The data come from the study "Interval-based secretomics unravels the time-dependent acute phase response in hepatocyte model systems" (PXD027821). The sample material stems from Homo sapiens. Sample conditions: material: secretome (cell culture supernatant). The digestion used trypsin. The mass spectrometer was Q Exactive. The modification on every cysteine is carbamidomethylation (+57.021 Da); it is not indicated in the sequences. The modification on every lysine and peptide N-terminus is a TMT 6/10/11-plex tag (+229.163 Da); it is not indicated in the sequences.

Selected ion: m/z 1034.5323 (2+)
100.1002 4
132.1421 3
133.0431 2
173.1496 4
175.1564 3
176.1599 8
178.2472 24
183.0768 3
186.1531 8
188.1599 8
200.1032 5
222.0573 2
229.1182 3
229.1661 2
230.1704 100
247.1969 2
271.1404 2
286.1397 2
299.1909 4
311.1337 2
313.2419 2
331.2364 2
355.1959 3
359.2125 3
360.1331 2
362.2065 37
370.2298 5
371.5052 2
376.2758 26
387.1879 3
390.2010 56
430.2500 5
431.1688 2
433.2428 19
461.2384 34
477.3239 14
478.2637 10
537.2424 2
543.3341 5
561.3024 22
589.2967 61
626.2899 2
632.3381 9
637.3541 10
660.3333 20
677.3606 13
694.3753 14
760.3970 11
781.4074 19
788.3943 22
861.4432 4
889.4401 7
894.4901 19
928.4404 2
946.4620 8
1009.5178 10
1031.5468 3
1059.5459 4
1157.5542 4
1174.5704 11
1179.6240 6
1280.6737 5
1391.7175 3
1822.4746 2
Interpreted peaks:
ion	m/z
immonium C(cam)	133.0431
AQ internal	200.1032
ID internal	229.1182
cleaved tag	230.1704
AQA internal	271.1404
GID internal	286.1397
a1	362.2065
y1	376.2758
TGID internal	387.1879
b1	390.2010
a2	433.2428
b2	461.2384
y2	477.3239
a3	561.3024
b3	589.2967
a4	632.3381
y3	637.3541
b4	660.3333
y4	694.3753
a5	760.3970
y5	781.4074
b5	788.3943
a6	861.4432
b6	889.4401
y6	894.4901
b7	946.4620
y7	1009.5178
a8	1031.5468
b8	1059.5459
b9-NH3	1157.5542
b9	1174.5704
y9	1179.6240
y10	1280.6737
Likeliest peptide: CAQAQTGIDLSGCTK
ID confidence: firm, 99%
Molecular formula: C79[13C]8H148N22[15N]2O29S2 | Calculated mass: 2067.0495 Da | Precursor error: +0.3 ppm | Backbone bonds with an ion: 14 of 14 | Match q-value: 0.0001 | Observed mass: 2067.050 Da